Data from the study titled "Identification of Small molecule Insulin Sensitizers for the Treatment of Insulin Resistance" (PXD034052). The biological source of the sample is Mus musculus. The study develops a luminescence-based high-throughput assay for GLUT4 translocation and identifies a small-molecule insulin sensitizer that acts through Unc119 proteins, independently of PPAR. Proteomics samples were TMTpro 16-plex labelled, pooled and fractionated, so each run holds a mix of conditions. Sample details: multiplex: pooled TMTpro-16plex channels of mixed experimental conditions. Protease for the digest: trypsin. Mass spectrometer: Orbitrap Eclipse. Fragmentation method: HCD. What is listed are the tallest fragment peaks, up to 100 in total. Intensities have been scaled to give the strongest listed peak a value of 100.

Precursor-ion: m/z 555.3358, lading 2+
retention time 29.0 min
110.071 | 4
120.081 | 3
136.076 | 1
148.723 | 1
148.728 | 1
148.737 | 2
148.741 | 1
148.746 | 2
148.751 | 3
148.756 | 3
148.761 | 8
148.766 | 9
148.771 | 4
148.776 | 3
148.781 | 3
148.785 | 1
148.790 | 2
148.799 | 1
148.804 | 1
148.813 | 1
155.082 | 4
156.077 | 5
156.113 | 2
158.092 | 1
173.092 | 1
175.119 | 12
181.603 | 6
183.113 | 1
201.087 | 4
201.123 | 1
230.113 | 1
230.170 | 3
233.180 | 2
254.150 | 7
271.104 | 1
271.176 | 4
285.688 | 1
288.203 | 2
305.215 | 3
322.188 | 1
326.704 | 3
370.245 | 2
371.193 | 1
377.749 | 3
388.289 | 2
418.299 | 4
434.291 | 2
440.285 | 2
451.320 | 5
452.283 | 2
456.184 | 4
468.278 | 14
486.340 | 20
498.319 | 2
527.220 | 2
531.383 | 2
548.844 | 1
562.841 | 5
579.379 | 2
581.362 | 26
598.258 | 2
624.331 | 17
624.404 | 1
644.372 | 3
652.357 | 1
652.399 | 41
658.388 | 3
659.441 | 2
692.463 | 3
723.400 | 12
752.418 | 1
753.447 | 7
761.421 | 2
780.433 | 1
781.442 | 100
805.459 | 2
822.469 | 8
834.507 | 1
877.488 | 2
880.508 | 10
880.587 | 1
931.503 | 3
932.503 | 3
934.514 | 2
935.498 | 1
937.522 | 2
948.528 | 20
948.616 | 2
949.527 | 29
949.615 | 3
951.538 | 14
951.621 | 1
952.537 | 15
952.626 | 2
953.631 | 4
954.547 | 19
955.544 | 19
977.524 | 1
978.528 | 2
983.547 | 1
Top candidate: (tmtpro)-FGDVVLR
Assignment confidence: 0.60
Alternatives: none close
Peak assignments:
- 120.081: Imm-F
- 158.092: y1-NH3
- 175.119: y1
- 271.176: y2-NH3
- 288.203: y2
- 305.215: intact tag
- 370.245: y3-NH3
- 452.283: b1
- 486.340: y4
- 624.331: b3
- 658.388: y6
- 723.400: b4
- 822.469: b5